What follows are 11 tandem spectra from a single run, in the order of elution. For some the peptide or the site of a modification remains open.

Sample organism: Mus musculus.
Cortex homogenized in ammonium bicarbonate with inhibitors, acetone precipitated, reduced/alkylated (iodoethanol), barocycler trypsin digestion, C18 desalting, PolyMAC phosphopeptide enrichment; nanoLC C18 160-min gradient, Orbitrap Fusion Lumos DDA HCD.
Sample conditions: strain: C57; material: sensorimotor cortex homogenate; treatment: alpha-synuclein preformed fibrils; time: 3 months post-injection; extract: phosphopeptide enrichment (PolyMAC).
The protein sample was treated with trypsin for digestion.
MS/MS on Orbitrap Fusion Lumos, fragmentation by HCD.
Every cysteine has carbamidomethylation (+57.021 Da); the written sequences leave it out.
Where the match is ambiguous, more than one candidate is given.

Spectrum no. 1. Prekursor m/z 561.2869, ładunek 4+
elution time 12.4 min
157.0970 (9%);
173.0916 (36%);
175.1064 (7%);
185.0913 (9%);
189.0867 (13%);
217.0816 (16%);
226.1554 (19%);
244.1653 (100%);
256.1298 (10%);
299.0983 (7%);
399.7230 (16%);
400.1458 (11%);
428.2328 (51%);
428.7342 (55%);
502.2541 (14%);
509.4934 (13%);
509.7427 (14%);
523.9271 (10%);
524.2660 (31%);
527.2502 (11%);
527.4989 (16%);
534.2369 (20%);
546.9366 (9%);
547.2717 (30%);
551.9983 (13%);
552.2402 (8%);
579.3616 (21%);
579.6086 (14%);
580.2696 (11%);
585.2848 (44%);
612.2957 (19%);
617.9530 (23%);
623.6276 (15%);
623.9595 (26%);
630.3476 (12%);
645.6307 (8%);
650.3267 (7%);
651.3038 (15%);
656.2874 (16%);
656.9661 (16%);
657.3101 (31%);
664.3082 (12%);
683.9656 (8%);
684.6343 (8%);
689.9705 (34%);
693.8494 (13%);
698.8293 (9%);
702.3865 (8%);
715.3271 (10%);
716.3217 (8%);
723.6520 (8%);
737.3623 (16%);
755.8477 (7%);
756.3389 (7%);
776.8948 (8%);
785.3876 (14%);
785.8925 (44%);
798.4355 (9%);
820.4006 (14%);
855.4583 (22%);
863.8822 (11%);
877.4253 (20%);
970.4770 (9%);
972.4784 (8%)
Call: YVDVPKPGMDVADAYVTFVR
Reliability: weak, 60%
Other candidates: something else [weak, 40%]
Matched peaks: y7++ 428.2328 | b8++ 428.7342 | y12++ 693.8494 | b6 702.3865 | y7 855.4583 | b9-NH3 970.4770

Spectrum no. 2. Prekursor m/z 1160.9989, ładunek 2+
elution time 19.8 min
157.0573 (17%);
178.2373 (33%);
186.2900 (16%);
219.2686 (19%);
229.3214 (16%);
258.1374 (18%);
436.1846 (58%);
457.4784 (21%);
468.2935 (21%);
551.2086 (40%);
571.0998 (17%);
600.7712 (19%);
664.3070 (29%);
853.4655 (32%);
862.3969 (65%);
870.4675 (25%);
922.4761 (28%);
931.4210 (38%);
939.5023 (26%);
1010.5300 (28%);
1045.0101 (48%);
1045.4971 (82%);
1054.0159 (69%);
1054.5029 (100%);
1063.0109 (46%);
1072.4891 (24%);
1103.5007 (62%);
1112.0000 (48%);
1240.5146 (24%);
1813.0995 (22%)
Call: QQEVTRKS[Phospho]APSS[Phospho]PTLDCEK
Reliability: very weak, 35%
Other candidates: QQEVTRKSAPS[Phospho]S[Phospho]PTLDCEK [very weak, 25%]; QQEVTRKS[Phospho]APS[Phospho]SPTLDCEK [very weak, 15%]; QQEVT[Phospho]RKSAPSS[Phospho]PTLDCEK [very weak, 5%]; something else [very weak, 20%]
From protein: Nuclear distribution protein nudE-like 1 (Ndel1, Q9ERR1)
Residues: 187-205
Species: Mus musculus
Matched peaks, taking the likeliest candidate: y3 436.1846 | y4 551.2086 | y5 664.3070 | b7-NH3 853.4655 | y7 862.3969 | b7 870.4675 | y8-H3PO4 931.4210 | b8-H3PO4 939.5023 | b9-H3PO4 1010.5300 | prec-H3PO4++ 1112.0000

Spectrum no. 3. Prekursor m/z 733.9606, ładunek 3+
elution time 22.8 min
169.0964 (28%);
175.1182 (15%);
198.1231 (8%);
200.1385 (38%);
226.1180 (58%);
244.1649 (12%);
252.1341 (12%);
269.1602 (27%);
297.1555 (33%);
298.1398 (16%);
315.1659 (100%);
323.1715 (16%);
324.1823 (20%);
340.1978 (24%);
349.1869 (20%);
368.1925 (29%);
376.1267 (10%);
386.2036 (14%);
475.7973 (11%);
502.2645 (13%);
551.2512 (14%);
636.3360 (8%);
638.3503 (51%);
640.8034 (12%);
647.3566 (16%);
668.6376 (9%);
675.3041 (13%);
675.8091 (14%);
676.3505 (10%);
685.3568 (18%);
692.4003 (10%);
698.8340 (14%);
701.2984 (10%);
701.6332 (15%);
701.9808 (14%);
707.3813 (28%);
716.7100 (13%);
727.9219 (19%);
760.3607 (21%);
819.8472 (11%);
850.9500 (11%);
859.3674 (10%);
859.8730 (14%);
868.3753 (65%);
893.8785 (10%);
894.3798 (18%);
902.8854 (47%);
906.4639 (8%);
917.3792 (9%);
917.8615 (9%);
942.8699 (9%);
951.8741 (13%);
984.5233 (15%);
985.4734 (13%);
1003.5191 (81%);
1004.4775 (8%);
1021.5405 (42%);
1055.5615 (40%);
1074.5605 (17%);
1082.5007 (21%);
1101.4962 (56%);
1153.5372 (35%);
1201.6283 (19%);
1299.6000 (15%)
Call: AKS[Phospho]PSSDS[Phospho]WTCADASTGRR
Reliability: moderate, 75%
Other candidates: AKS[Phospho]PSSDSWT[Phospho]CADASTGRR [very weak, 5%]; something else [very weak, 20%]
From protein: ADP-ribosylation factor GTPase-activating protein 1 (Arfgap1, Q9EPJ9)
Residues: 340-358
Species: Mus musculus
Matched peaks, taking the likeliest candidate: y1 175.1182 | b2 200.1385 | b3-H3PO4 269.1602 | y6++ 324.1823 | y6 647.3566 | y12-H3PO4++ 675.3041 | y12-H3PO4++ M+1 675.8091 | prec-H3PO4+++ 701.2984 | prec-H3PO4+++ M+1 701.6332 | y15-H3PO4++ 819.8472 | y16-H3PO4++ 868.3753 | y17-H3PO4++ 951.8741

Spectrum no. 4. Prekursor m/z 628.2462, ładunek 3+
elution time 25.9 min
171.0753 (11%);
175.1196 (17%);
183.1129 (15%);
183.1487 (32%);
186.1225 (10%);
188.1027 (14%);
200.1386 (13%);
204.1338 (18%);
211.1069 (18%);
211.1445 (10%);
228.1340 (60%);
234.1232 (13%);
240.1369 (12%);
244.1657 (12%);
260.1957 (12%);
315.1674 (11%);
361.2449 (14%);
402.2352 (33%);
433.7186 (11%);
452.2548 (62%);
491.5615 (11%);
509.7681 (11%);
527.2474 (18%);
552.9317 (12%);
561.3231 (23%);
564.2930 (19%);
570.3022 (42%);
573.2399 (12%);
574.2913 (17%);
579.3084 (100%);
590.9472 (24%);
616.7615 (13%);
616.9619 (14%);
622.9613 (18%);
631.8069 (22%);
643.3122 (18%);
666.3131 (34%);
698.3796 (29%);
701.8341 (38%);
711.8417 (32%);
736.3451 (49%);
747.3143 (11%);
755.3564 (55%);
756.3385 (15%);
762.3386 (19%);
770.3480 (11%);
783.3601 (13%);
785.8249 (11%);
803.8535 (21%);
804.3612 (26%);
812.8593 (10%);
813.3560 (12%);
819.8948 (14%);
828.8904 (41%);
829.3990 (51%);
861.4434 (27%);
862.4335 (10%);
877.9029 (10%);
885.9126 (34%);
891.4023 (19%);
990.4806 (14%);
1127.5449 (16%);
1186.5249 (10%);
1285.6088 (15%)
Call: NT[Phospho]SAS[Phospho]DEDERLSVGSR
Reliability: weak, 50%
Other candidates: NTS[Phospho]AS[Phospho]DEDERLSVGSR [weak, 40%]
Matched peaks, taking the likeliest candidate: y1 175.1196 | y8++ 452.2548 | y9++ 509.7681 | y10++ 574.2913 | y11++ 631.8069 | y12-H3PO4++ 666.3131 | y13-H3PO4++ 701.8341 | y14-NH3++ 785.8249
Probable co-eluting peptide: LNFSHGTHEYHAETIK, 3+, precursor 628.64. Ions: b2 228.1340 | y2 260.1957 | y3 361.2449 | y5 561.3231 | y9 1127.5449 | b10 1186.5249

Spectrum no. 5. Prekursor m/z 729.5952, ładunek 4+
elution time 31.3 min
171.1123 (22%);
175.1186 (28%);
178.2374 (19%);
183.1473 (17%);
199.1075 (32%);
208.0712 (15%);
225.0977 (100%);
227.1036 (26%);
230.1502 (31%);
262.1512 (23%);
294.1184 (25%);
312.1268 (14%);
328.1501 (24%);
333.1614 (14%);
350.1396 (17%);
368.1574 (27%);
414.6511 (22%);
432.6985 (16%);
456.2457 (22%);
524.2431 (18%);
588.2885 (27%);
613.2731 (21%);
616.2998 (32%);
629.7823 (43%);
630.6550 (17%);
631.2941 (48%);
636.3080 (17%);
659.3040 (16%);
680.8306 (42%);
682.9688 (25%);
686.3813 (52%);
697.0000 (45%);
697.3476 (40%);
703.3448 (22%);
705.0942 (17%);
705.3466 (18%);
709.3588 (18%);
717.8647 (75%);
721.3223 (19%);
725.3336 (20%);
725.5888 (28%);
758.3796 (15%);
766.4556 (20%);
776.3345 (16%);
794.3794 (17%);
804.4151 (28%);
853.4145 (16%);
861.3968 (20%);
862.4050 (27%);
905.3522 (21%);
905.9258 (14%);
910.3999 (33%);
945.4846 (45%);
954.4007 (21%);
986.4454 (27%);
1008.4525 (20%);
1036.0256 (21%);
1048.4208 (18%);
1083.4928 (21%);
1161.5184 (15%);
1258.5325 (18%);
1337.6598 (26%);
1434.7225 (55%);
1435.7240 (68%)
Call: SHSPTHT[Phospho]PTPETKPPTEDELHQQIK
Reliability: weak, 50%
Other candidates: SHS[Phospho]PTHTPTPETKPPTEDELHQQIK [very weak, 20%]; SHSPT[Phospho]HTPTPETKPPTEDELHQQIK [very weak, 10%]; SHSPTHTPT[Phospho]PETKPPTEDELHQQIK [very weak, 10%]
From protein: Regulator of G-protein signaling 7 (Rgs7, O54829)
Residues: 239-263
Species: Mus musculus
Matched peaks, taking the likeliest candidate: b2 225.0977 | b3-H2O 294.1184 | b3 312.1268 | internal TPE 328.1501 | b7++ 414.6511 | internal PETK 456.2457 | y16+++ 630.6550 | prec-H3PO4++++ 705.0942 | prec-H3PO4++++ M+1 705.3466 | y12-NH3++ 709.3588 | y12++ 717.8647 | prec-NH3++++ 725.3336 | prec-NH3++++ M+1 725.5888 | y6 766.4556 | y16++ 945.4846 | y18-NH3++ 1036.0256 | y11 1337.6598 | y12 1434.7225 | y12 M+1 1435.7240

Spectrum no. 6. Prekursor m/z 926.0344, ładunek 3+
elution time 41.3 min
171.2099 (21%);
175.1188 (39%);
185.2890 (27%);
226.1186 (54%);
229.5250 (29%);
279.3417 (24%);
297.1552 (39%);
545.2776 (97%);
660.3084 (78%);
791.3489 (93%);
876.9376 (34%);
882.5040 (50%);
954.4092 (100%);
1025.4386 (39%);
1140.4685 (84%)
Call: LS[Phospho]S[Phospho]AVEAQSSTESAQDAYMDGQGQR
Reliability: very weak, 10%
Other candidates: LSS[Phospho]AVEAQSSTES[Phospho]AQDAYMDGQGQR [very weak, 10%]; LSSAVEAQS[Phospho]STES[Phospho]AQDAYMDGQGQR [very weak, 10%]; LSSAVEAQSS[Phospho]TES[Phospho]AQDAYMDGQGQR [very weak, 10%]; something else [weak, 60%]
Matched peaks, taking the likeliest candidate: y1 175.1188 | y5 545.2776 | y6 660.3084 | y7 791.3489 | y8 954.4092 | y9 1025.4386 | y10 1140.4685

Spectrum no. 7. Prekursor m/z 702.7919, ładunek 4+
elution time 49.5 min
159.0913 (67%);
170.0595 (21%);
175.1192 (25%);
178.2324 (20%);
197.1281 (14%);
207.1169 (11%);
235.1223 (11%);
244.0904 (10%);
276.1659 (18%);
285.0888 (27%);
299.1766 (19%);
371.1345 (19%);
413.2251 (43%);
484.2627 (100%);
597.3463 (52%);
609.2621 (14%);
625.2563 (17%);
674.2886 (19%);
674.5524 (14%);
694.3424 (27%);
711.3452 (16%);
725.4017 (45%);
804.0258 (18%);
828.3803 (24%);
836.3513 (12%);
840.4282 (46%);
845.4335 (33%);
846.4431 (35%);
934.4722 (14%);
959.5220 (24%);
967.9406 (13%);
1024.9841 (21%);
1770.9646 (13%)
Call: WDS[Phospho]YENFNQHHEDSVDGALAHTR
Reliability: weak, 55%
Other candidates: WDSYENFNQHHEDS[Phospho]VDGALAHTR [very weak, 30%]
From protein: Tensin-2 (Tns2, Q8CGB6)
Residues: 453-475
Species: Mus musculus
Matched peaks, taking the likeliest candidate: Imm-W 159.0913 | y1 175.1192 | y3++ 207.1169 | internal EN 244.0904 | y2 276.1659 | y5++ 299.1766 | b3-H3PO4 371.1345 | y3 413.2251 | y4 484.2627 | y5 597.3463 | y7 725.4017 | y15-NH3++ 828.3803 | y21+++ 836.3513 | y8 840.4282

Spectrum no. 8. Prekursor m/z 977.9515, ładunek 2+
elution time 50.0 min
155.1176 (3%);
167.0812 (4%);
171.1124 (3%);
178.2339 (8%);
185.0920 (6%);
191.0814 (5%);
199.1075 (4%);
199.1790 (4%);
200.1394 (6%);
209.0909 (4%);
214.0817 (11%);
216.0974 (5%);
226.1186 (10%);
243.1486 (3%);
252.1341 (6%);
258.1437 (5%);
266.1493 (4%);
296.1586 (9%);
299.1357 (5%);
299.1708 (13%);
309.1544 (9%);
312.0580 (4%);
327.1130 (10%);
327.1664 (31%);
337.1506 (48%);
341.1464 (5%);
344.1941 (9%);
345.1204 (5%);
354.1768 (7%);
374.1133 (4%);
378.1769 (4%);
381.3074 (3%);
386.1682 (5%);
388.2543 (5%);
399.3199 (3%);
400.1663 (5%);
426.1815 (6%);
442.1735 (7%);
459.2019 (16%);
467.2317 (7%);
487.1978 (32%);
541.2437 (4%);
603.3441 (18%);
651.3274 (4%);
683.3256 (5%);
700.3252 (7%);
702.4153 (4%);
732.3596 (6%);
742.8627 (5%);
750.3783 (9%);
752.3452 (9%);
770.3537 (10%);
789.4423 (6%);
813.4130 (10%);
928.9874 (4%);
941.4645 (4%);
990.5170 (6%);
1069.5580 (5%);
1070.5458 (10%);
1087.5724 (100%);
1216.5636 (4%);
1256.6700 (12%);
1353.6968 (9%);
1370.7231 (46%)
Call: SGS[Phospho]LCPSVPSNSVSQLQK
Reliability: weak, 55%
Other candidates: S[Phospho]GSLCPSVPSNSVSQLQK [weak, 40%]
From protein: Villin-like protein (Vill, Q91YD6)
Residues: 232-249
Species: Mus musculus
Matched peaks, taking the likeliest candidate: internal PS-H2O 167.0812 | internal PS 185.0920 | b3-H3PO4 214.0817 | internal SQ 216.0974 | y2-NH3 258.1437 | internal PSN 299.1357 | b3 312.0580 | internal CPS-H2O 327.1130 | b4-H3PO4 327.1664 | internal CPS 345.1204 | internal PSNS 386.1682 | y3 388.2543 | b5-H3PO4 487.1978 | y5 603.3441 | y6 702.4153 | b8-H3PO4 770.3537 | y7 789.4423 | y15-H2O++ 813.4130 | y9 990.5170 | y10-H2O 1069.5580 | y10-NH3 1070.5458 | y10 1087.5724 | y13-NH3 1353.6968 | y13 1370.7231

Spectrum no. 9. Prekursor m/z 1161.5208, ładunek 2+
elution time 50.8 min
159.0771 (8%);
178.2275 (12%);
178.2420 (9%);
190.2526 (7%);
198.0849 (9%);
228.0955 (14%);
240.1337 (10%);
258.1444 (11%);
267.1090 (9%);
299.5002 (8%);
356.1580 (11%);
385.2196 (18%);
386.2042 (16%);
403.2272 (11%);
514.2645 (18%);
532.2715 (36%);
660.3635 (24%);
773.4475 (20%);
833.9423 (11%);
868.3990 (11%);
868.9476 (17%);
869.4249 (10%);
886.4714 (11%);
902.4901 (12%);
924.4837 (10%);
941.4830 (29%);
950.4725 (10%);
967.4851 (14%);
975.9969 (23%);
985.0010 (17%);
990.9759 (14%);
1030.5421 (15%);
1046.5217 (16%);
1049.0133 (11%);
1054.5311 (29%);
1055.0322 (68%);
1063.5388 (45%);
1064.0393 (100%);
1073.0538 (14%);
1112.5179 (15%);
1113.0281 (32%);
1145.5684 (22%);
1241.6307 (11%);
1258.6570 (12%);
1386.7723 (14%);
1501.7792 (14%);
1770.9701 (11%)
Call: SAS[Phospho]QS[Phospho]SLDKLDQELKEQQK
Reliability: weak, 50%
Other candidates: SAS[Phospho]QSS[Phospho]LDKLDQELKEQQK [very weak, 35%]; SASQS[Phospho]S[Phospho]LDKLDQELKEQQK [very weak, 15%]
From protein: C-Jun-amino-terminal kinase-interacting protein 4 (Spag9, Q58A65)
Residues: 728-746
Species: Mus musculus
Matched peaks, taking the likeliest candidate: b2 159.0771 | b3-H3PO4 228.0955 | y2-NH3 258.1444 | b4-H3PO4 356.1580 | y3-H2O 385.2196 | y3-NH3 386.2042 | y3 403.2272 | y4-H2O 514.2645 | y4 532.2715 | y5 660.3635 | y6 773.4475 | y7 902.4901 | y8 1030.5421 | prec-H3PO4++ 1112.5179 | prec-H3PO4++ M+1 1113.0281 | y9 1145.5684 | y10-NH3 1241.6307 | y10 1258.6570 | y12 1501.7792

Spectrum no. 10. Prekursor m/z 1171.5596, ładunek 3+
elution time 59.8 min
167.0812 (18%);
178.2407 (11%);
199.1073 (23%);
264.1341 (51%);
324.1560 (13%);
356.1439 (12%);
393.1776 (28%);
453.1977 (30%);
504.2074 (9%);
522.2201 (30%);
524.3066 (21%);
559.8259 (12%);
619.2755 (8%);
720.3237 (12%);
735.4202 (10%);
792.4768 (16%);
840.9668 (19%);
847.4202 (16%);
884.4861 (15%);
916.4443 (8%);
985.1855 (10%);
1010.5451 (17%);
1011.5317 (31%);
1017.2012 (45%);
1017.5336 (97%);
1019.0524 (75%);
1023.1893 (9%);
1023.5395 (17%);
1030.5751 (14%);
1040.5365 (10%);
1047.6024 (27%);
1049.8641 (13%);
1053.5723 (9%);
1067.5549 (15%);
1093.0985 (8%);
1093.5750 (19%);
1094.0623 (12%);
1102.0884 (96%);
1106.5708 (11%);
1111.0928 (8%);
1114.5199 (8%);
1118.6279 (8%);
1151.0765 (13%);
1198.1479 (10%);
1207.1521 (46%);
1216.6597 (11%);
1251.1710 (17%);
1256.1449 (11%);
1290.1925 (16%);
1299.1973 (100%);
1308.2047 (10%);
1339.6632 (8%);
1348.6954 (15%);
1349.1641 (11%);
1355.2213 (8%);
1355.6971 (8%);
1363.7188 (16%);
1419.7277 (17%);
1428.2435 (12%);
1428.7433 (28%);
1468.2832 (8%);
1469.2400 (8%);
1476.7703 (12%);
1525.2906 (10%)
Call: TPS[Phospho]PPEEPSPLPS[Phospho]PTASPNHTLAPASPAPVRPR
Reliability: strong, 90%
Other candidates: T[Phospho]PSPPEEPSPLPS[Phospho]PTASPNHTLAPASPAPVRPR [very weak, 5%]
Formula: C148H236N42O53P2
Share of listed intensity explained: 52%
Bonds covered: 11 of 32
Matched peaks, taking the likeliest candidate: b2 199.1073 | internal PPE 324.1560 | internal PEE 356.1439 | internal PPEE 453.1977 | y10++ 524.3066 | y11++ 559.8259 | b7-H3PO4 720.3237 | y14++ 735.4202 | y7 792.4768 | y16++ 840.9668 | y17++ 884.4861 | y20-NH3++ 1010.5451 | y20++ 1019.0524 | y10-NH3 1030.5751 | y10 1047.6024 | y30+++ 1049.8641 | y21-H3PO4++ 1053.5723 | y22-H3PO4++ 1102.0884 | y22++ 1151.0765 | y24-H3PO4++ 1207.1521 | y24++ 1256.1449 | y26-H3PO4++ 1299.1973 | y26-NH3++ 1339.6632 | y27-H3PO4++ 1363.7188 | y28-H3PO4++ 1428.2435 | y28-H3PO4++ M+1 1428.7433 | y29-H3PO4++ 1476.7703 | y30-H3PO4++ 1525.2906

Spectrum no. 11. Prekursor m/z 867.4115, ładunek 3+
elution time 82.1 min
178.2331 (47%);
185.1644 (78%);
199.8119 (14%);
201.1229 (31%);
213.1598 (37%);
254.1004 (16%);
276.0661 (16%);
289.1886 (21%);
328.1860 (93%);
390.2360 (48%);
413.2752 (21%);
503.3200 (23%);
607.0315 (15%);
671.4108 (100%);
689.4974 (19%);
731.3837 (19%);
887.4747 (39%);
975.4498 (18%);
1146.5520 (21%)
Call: LVDIICDKMSES[Phospho]LETDPAITAAK
Reliability: weak, 60%
Other candidates: LVDIICDKMS[Phospho]ESLETDPAITAAK [very weak, 25%]; something else [very weak, 15%]
From protein: Ras-related protein Rab-3C (Rab3c, P62823)
Residues: 187-209
Species: Mus musculus
Matched peaks, taking the likeliest candidate: a2 185.1644 | y2-NH3 201.1229 | b2 213.1598 | internal CD 276.0661 | y3 289.1886 | b3 328.1860 | y4 390.2360 | y5 503.3200 | y7 671.4108 | y9 887.4747